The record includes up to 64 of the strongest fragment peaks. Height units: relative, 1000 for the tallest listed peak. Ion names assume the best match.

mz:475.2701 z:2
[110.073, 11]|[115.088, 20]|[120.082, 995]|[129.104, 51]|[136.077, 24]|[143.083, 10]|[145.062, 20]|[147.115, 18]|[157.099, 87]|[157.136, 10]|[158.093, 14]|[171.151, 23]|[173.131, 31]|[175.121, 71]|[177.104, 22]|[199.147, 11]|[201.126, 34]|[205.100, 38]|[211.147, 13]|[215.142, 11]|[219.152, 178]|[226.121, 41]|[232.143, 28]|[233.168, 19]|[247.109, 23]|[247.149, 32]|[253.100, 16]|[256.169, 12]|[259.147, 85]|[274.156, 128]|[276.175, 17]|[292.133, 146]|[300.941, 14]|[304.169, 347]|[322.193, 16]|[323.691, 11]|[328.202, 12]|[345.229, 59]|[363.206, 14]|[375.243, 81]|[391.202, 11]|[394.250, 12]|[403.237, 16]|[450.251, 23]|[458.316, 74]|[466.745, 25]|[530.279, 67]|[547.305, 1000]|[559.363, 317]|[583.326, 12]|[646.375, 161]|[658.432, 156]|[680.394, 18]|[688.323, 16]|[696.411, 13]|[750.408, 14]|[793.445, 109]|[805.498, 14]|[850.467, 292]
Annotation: y1 (175.121), y2 (322.193), y3 (450.251), y4 (547.305), y4++ (274.156), y5 (646.375), y5++ (323.691), y6 (793.445), y7 (850.467), b2 (157.099), b3 (304.169), b4 (403.237), y1-NH3 (158.093), y4-NH3 (530.279), a2 (129.104), a3 (276.175), a4 (375.243), internal GF-CO (177.104), internal GF (205.100), internal FV-CO (219.152), internal PQ (226.121), internal FV (247.149), imm F (120.082)
First choice: VGFVPQFR - probable, 90%
Share of listed intensity explained: 74%
Bond coverage: 7 of 7
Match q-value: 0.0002
Observed mass: 948.526 Da

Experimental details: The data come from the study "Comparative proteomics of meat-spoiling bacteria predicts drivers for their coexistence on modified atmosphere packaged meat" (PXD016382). Experimental condition: material: bacterial cells; medium: meat simulation medium; time: exponential growth phase. Proteins were proteolysed with trypsin. The spectra come from Q Exactive HF-X, and fragmentation was by HCD.